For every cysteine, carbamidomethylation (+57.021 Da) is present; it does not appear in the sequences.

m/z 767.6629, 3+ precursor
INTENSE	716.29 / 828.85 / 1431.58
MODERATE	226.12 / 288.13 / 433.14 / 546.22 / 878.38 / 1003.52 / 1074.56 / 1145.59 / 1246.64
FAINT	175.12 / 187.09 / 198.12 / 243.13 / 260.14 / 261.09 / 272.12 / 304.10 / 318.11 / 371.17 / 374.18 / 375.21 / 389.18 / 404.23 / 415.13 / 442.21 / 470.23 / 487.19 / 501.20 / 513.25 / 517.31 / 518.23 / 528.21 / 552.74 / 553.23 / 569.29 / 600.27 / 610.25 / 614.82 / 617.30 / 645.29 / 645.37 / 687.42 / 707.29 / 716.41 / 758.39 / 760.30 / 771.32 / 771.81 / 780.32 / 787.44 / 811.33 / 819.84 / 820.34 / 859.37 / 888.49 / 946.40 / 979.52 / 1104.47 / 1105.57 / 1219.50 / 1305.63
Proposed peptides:
  DGMELVPQPDDGTSVCQCHR | firm
Modified residues: only the fixed ones | Molecular formula: C91H145N29O35S3 | Precursor error: +2.1 ppm | Share of listed intensity explained: 67% | Cleavages seen: 13 of 19 | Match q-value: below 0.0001 | Neutral mass: 2299.967 Da | Residues the ladder does not order: D1-M3, P9-D10, G12-T13, Q17-H19
Ion assignments:
| m/z | ion |
|---|---|
| 175.12 | y1 |
| 198.12 | PQ-CO internal |
| 226.12 | PQ internal |
| 243.13 | EL internal |
| 261.09 | ME internal |
| 304.10 | b3 |
| 318.11 | GME internal |
| 374.18 | MEL internal |
| 415.13 | b4-H2O |
| 433.14 | b4 |
| 518.23 | a5 |
| 528.21 | b5-H2O |
| 546.22 | b5 |
| 552.74 | y9(2+) |
| 553.23 | PQPDD internal |
| 600.27 | y4 |
| 610.25 | y10(2+) |
| 617.30 | a6 |
| 645.29 | b6 |
| 707.29 | y12-H2O(2+) |
| 716.29 | y12(2+) |
| 760.30 | y5 |
| 771.32 | y13-H2O(2+) |
| 771.81 | y13-NH3(2+) |
| 780.32 | y13(2+) |
| 819.84 | y14-H2O(2+) |
| 820.34 | y14-NH3(2+) |
| 828.85 | y14(2+) |
| 859.37 | y6 |
| 878.38 | y15(2+) |
| 946.40 | y7 |
| 1104.47 | y9 |
| 1219.50 | y10 |
| 1431.58 | y12 |
Likely co-fragmented peptide: TWTAADTAAQITQR, 2+, precursor 767.39. Ions: b2 288.13, b3 389.18, y3 404.23, y4 517.31, y5 645.37, y6 716.41, y7 787.44, y8 888.49, y9 1003.52, y10 1074.56, y11 1145.59, y12 1246.64

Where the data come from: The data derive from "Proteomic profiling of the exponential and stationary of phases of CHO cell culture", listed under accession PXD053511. Organism: Cricetulus griseus. Cells treated briefly with cycloheximide, pelleted, RIPA lysis with sonication, semi-automated SP3 tryptic digestion; nano-LC C18 (50 cm PepMap) 140 min gradient, Orbitrap Eclipse positive-mode DDA with HCD, Orbitrap MS2. Conditions of this sample: strain: CHO-K1GS (non-antibody producing); material: cell pellet; medium: CD FortiCHO with 4 mM L-glutamine; treatment: cycloheximide before harvest; dose: 100 µg/ml for 5 min; time: 96 h (exponential phase). Protease: trypsin. Measured on Orbitrap Eclipse (HCD).